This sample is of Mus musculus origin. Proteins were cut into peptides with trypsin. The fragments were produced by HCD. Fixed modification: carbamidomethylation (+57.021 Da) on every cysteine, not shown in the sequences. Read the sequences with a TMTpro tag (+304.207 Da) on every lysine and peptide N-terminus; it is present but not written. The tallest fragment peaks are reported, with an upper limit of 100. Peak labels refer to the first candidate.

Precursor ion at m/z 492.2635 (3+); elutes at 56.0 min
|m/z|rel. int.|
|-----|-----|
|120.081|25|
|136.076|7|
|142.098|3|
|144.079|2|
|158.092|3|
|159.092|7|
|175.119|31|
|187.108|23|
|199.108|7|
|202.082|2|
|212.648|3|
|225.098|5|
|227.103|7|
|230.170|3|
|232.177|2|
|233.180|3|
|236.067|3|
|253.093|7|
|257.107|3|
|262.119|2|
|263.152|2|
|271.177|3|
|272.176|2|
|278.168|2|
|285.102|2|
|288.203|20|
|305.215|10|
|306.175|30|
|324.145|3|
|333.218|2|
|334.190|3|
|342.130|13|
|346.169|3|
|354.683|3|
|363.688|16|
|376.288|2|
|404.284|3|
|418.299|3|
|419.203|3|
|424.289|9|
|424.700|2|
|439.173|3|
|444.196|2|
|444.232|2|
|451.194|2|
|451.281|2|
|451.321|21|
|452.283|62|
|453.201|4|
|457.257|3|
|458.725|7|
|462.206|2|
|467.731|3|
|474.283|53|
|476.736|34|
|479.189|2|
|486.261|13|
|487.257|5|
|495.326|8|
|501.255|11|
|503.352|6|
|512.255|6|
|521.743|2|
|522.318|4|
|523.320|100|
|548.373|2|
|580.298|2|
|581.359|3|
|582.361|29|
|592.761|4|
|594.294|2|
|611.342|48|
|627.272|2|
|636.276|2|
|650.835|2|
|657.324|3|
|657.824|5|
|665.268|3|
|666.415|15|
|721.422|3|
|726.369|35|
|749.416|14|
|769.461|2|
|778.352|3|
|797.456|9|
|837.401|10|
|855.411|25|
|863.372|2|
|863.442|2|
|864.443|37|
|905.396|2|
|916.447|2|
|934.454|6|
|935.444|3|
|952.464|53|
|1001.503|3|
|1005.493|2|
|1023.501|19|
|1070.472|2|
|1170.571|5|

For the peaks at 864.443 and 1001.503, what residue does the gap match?
The distance between the peaks is 137.060, which fits the residue mass of histidine (H), 137.059.

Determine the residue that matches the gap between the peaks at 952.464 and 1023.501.
The match is alanine (A): gap 71.037, residue mass 71.037.

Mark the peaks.
120.081 -> imm F, 158.092 -> y1-NH3+, 159.092 -> imm W, 175.119 -> y1+, 199.108 -> int PE-CO, 225.098 -> int DH-CO, 227.103 -> int PE, 253.093 -> int DH, 271.177 -> y2-NH3+, 288.203 -> y2+, 305.215 -> cleaved tag, 306.175 -> y4++, 324.145 -> int HW, 342.130 -> int PED, 354.683 -> y5-H2O++, 363.688 -> y5++, 419.203 -> y6-H2O++, 424.289 -> a1+, 439.173 -> int DHW, 452.283 -> b1+, 457.257 -> y3-NH3+, 467.731 -> y7-H2O++, 474.283 -> y3+, 476.736 -> y7++, 479.189 -> int PEDH, 486.261 -> precursor-H2O+++, 495.326 -> a2+, 501.255 -> b6++, 512.255 -> y8++, 523.320 -> b2+, 594.294 -> b7++, 611.342 -> y4+, 650.835 -> b8++, 665.268 -> int PEDHW, 721.422 -> a4+, 726.369 -> y5+, 749.416 -> b4+, 778.352 -> int PEDHWL, 837.401 -> y6-H2O+, 855.411 -> y6+, 864.443 -> b5+, 934.454 -> y7-H2O+, 935.444 -> y7-NH3+, 952.464 -> y7+, 1001.503 -> b6+, 1005.493 -> y8-H2O+, 1023.501 -> y8+

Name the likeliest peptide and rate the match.
FAPEDHWLR - confident

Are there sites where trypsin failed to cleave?
None.

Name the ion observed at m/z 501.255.
That peak, m/z 501.255, is b6++: the first 6 residues (FAPEDH), charge 2+.

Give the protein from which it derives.
Ubiquitin-protein ligase E3B (Ube3b, Q9ES34), residues 612 to 620.

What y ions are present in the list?
y1, y2, y3, y4, y5, y6, y7 and y8.